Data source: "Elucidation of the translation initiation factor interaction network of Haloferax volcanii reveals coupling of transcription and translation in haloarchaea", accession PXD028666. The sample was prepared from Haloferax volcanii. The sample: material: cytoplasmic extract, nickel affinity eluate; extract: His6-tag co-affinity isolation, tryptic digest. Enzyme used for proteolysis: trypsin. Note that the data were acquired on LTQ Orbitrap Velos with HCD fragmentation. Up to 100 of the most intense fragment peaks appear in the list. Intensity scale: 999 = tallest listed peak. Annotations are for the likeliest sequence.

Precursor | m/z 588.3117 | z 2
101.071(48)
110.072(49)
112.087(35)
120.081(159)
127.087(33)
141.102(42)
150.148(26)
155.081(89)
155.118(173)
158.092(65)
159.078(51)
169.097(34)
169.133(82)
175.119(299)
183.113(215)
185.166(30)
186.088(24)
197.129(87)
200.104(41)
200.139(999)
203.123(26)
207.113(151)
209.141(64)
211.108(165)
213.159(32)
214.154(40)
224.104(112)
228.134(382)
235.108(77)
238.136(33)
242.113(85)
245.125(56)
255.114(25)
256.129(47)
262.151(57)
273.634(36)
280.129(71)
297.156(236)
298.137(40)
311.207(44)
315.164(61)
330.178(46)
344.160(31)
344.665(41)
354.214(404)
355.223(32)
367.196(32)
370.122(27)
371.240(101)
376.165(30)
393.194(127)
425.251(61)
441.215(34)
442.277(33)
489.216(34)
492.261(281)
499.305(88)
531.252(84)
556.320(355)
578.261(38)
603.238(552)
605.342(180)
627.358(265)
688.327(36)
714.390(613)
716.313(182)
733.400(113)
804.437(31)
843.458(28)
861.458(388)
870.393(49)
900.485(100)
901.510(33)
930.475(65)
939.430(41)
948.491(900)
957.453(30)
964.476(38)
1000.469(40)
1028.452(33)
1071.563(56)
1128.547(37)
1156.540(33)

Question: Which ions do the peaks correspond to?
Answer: 175.119: y1 +R; 371.240: y3 +PV; 442.277: y4 +A; 556.320: y6 +GG; 627.358: y7 +A; 714.390: y8 +S; 861.458: y9 +F; 948.491: y10 +S; 228.134: b2 +NL; 315.164: b3 +S; 158.092: y1-NH3; 354.214: y3-NH3; 425.251: y4-NH3; 930.475: y10-H2O; 211.108: b2-NH3; 297.156: b3-H2O; 298.137: b3-NH3; 531.252: b5-H2O; 200.139: a2; 141.102: int. AP-CO; 159.078: int. SA; 169.097: int. AP; 169.133: int. PV-CO; 186.088: int. AGG; 197.129: int. PV; 207.113: int. SF-CO; 235.108: int. SF; 112.087: R-NH3 immonium; 120.081: F immonium

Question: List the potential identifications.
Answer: NLSFSAGGAPVR [99%]

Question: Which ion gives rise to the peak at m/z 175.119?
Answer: m/z 175.119 is due to y1, that is, the last residue (R), charge 1+.

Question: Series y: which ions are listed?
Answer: y1, y3, y4, y6, y7, y8, y9 and y10.